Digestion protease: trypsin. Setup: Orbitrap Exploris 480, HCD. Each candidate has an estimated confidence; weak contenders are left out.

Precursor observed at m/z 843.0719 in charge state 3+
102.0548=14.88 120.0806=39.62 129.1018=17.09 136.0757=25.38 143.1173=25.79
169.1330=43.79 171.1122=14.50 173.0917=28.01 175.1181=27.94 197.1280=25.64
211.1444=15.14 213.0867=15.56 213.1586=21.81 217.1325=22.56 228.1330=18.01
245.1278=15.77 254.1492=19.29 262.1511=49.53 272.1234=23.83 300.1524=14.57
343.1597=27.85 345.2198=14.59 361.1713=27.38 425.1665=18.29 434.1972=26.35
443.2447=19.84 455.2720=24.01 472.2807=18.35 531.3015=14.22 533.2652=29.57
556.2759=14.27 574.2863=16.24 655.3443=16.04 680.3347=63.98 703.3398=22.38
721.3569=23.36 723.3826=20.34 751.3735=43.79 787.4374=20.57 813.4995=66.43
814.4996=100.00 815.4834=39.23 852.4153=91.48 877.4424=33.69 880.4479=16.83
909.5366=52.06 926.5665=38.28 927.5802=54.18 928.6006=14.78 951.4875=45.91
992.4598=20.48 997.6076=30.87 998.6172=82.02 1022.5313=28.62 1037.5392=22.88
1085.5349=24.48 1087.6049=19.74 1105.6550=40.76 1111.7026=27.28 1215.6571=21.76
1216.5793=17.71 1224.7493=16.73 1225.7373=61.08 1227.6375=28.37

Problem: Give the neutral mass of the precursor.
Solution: The calculation (m/z − 1.00728) × 3 returns 2526.194 Da.

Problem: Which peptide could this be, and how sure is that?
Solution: VLTEMFGVDPDETAAVTAFVGDSR
Chance of being right: 0.99

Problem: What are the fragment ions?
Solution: 102.0548 Imm-E, 120.0806 Imm-F, 175.1181 y1, 213.1586 b2, 245.1278 y2-NH3, 262.1511 y2, 272.1234 int(GVD), 434.1972 y4, 443.2447 b4, 533.2652 y5, 556.2759 b5-H2O, 574.2863 b5, 680.3347 y6, 703.3398 b6-H2O, 721.3569 b6, 751.3735 y7, 852.4153 y8, 877.4424 b8, 951.4875 y9, 992.4598 b9, 1022.5313 y10